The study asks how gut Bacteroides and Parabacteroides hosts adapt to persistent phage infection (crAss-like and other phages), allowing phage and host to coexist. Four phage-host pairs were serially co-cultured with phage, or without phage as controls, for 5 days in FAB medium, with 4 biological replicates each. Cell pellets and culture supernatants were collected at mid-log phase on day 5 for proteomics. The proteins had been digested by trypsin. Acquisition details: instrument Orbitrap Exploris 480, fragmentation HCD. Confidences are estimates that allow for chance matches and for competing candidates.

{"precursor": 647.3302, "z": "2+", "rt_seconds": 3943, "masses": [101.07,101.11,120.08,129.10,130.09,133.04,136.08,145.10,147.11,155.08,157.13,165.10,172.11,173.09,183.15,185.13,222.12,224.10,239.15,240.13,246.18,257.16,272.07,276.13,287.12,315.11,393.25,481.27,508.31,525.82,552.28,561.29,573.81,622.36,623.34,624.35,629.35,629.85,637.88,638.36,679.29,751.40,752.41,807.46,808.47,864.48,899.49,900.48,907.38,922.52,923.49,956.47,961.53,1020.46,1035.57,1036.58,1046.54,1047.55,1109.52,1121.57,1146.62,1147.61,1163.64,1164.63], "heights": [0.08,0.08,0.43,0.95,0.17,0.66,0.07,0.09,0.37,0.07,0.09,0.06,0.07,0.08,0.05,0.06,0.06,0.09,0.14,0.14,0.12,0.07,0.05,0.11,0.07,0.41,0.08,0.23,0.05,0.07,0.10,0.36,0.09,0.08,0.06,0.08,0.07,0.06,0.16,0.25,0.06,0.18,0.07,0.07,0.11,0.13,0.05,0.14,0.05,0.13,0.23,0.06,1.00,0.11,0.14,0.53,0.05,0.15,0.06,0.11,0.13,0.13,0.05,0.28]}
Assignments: 147.11 = y1+ +K, 622.36 = y5+, 751.40 = y6+ +E, 864.48 = y7+ +I, 961.53 = y8+ +P, 481.27 = y8++, 1121.57 = y9+ +C[Carbamidomethyl], 561.29 = y9++, 173.09 = b2+ +AT, 129.10 = y1-H2O+, 130.09 = y1-NH3+, 552.28 = y9-H2O++, 155.08 = b2-H2O+, 315.11 = b3-H2O+, 145.10 = a2+, 101.11 = imm K, 120.08 = imm F, 133.04 = imm C(cam)
Top hit: ATC[Carbamidomethyl]PIENTFLK
Est. probability: 0.99
Modifications: carbamidomethylation on C3
Formula: C57H92N14O18S
Theoretical neutral mass: 1292.6435 Da
Matched intensity: 53%
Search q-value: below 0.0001
Neutral mass: 1292.646 Da
Order taken from the database: A1-T2, N7-L10
Looks chimeric with: KQLDALTEFVK (2+), giving 246.18 = y2+, 257.16 = b2+, 393.25 = y3+, 623.34 = y5+, 807.46 = y7+, 899.49 = b8+, 1035.57 = y9+